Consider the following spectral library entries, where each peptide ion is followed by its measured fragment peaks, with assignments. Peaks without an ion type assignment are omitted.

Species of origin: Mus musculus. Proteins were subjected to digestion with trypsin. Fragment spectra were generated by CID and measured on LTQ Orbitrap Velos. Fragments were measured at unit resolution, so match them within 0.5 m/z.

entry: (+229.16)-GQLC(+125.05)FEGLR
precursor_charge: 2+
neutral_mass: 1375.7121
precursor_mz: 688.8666
ions:
  345.3: 380  # y3
  415.3: 123  # b2
  528.3: 140  # b3
  679.8: 335  # p-H2O^2+
  756.4: 315  # b4
  849.3: 145  # y6
  903.5: 157  # b5
  962.4: 135  # y7
  1004.5: 127  # a6
  1032.4: 999  # b6
  1033.6: 128  # b6 isotope
  1089.4: 267  # b7
  1202.6: 294  # b8
Certainty: 99%

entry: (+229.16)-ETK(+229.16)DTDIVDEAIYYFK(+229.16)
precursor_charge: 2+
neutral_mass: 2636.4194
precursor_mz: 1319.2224
ions:
  523.4: 212  # y2
  686.4: 264  # y3
  687.4: 131  # y3 isotope
  838.6: 293  # b11^2+
  849.4: 486  # y4
  850.4: 305  # y4 isotope
  932.5: 682  # b4
  933.6: 309  # b4 isotope
  962.6: 195  # y5
  1033.5: 276  # y6 or b5
  1131.6: 114  # b6-NH3 or b15^2+
  1148.5: 710  # b6
  1162.6: 655  # y7
  1233.7: 144  # a7
  1261.7: 216  # b7
  1262.7: 201  # b7 isotope
  1277.6: 999  # y8
  1278.6: 213  # y8 isotope
  1360.7: 183  # b8
  1361.7: 146  # b8 isotope
  1475.8: 643  # b9
  1489.7: 409  # y10
  1604.8: 193  # y11 or b10
  1705.8: 188  # y12
  1788.8: 195  # b12
Certainty: 99%